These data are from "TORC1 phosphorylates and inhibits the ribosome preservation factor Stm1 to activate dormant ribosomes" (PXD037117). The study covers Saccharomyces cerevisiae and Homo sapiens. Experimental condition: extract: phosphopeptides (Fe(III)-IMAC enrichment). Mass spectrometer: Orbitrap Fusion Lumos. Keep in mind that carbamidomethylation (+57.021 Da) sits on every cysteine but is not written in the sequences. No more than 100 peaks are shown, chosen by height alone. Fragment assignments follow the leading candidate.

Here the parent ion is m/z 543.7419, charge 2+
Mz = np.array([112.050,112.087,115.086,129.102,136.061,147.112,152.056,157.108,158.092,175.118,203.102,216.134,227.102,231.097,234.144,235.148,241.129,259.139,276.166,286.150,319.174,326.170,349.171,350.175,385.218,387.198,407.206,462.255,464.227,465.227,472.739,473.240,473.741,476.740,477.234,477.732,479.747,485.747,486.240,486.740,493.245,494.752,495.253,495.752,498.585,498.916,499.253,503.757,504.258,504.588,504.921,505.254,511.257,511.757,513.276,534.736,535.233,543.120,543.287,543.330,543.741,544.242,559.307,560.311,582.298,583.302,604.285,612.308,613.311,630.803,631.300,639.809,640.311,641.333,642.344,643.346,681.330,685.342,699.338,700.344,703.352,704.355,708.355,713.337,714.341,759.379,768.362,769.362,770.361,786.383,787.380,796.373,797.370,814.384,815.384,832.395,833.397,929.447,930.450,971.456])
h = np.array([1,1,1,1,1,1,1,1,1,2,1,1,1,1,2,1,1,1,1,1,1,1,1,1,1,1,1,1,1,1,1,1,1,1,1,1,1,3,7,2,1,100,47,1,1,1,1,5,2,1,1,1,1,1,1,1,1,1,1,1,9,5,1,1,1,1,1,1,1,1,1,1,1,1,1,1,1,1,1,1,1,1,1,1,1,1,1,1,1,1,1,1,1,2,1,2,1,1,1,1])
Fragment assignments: 112.09: immonium R-17, 157.11: y1-18, 158.09: y1-17, 175.12: y1, 259.14: y2-17, 276.17: y2, 286.15: b2, 385.22: b3, 407.21: y3, 494.75: p-98(2+), 495.25: p-98(2+)+i, 495.75: p-98(2+)+2i, 513.28: b5, 534.74: p-18(2+), 535.23: p-18(2+)+i, 543.74: p(2+), 544.24: p(2+)+i, 582.30: b6-98, 583.30: b6-98+i, 604.29: y6-98, 703.35: y7-98, 704.36: y7-98+i, 713.34: b7-98, 714.34: b7-98+i, 814.38: b8-98, 815.38: b8-98+i, 832.40: y8-98, 833.40: y8-98+i
Rank 1: REVGAS(ph)MTR
Match confidence: probable, 95%
Molecular formula: C39H72N15O17PS
Theoretical neutral mass: 1085.4689 Da
Share of listed intensity explained: 79%
Backbone bonds with an ion: 6 of 8
Precursor neutral mass: 1085.469 Da
Residues whose order the peaks leave open: R1-E2, G4-A5